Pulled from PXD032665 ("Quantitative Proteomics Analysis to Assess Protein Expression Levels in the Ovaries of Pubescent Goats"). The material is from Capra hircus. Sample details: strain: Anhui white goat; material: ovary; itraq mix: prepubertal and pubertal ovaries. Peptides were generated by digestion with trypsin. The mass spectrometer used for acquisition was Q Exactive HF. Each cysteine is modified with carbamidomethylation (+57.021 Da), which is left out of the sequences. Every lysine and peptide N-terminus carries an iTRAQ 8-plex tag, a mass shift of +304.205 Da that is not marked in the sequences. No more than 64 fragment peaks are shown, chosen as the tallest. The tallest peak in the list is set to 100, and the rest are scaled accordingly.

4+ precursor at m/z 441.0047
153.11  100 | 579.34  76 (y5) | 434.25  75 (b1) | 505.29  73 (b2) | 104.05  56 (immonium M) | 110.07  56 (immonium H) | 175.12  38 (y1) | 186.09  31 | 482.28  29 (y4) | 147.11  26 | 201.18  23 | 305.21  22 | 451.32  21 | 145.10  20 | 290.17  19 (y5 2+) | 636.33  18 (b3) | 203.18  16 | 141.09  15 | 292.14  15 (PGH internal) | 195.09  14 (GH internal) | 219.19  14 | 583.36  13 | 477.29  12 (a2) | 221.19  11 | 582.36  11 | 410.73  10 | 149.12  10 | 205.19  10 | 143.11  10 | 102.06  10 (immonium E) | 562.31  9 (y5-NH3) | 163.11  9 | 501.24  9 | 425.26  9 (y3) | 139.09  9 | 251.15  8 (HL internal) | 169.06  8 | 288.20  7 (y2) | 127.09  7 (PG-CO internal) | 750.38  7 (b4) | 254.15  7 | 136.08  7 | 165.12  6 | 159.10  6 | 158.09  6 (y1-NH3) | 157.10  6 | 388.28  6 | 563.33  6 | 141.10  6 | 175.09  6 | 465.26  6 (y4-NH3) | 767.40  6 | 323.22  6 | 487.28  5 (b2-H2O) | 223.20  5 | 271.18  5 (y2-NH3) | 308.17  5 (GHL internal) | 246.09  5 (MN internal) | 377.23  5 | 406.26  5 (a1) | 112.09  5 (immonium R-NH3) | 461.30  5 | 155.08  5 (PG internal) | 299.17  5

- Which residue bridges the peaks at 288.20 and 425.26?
  The peaks are 137.06 apart, matching histidine (H) with residue mass 137.06.

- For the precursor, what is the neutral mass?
  1759.990 Da, i.e. (m/z − 1.00728) × 4.

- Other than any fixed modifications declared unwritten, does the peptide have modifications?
  No, nothing to report.

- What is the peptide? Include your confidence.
  EAMNKPGHLR
Confidence: confident

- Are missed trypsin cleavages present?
  Count: 0.

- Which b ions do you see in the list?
  b1, b2, b3 and b4.

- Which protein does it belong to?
  dihydrofolate reductase (A0A8C2S241), residues 107 to 116; it is shared, with other genes numbering 3.

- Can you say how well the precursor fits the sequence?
  The theoretical m/z is 441.0067, which gives an error of -4.5 ppm.